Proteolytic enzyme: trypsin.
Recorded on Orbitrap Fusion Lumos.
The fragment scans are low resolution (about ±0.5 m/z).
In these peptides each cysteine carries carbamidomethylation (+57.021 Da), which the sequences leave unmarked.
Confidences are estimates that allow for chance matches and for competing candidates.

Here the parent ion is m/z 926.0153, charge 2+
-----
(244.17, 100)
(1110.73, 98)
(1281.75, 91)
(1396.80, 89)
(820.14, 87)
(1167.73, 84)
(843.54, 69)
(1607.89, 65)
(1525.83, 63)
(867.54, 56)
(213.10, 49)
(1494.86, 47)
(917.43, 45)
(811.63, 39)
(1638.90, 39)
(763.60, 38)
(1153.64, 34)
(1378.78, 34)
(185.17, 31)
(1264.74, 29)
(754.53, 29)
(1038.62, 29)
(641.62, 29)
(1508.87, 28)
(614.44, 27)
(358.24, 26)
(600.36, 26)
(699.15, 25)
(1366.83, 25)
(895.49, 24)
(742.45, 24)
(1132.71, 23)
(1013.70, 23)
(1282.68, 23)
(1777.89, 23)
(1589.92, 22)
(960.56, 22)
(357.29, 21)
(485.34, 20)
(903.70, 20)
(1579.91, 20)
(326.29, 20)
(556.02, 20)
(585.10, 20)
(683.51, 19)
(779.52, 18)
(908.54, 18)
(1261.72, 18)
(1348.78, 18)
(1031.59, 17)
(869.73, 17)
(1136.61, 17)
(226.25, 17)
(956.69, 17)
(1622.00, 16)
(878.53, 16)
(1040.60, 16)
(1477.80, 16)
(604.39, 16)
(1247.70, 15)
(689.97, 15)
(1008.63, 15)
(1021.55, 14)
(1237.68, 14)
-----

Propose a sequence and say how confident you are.
#1 LVIEDNGPGITKEQLPK (prob. 0.99)

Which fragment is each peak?
244.17: y2 | 357.29: y3 | 485.34: y4 | 614.44: y5 | 742.45: y6 | 843.54: y7 | 956.69: y8 | 1013.70: y9 | 1110.73: y10 | 556.02: y10(2+) | 1167.73: y11 | 1281.75: y12 | 641.62: y12(2+) | 1396.80: y13 | 699.15: y13(2+) | 1525.83: y14 | 763.60: y14(2+) | 1638.90: y15 | 820.14: y15(2+) | 869.73: y16(2+) | 213.10: b2 | 326.29: b3 | 895.49: b9 | 1008.63: b10 | 1237.68: b12 | 1366.83: b13 | 1494.86: b14 | 1607.89: b15 | 226.25: y2-18 | 1264.74: y12-17 | 689.97: y13-18(2+) | 1508.87: y14-17 | 754.53: y14-18(2+) | 878.53: b9-17 | 1348.78: b13-18 | 1477.80: b14-17 | 1589.92: b15-18 | 185.17: a2 | 1579.91: a15 | 917.43: prec-18(2+) | 1282.68: y12 iso1

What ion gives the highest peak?
The identity of the m/z 244.17 peak is y2: the last 2 residues (PK), charge 1+.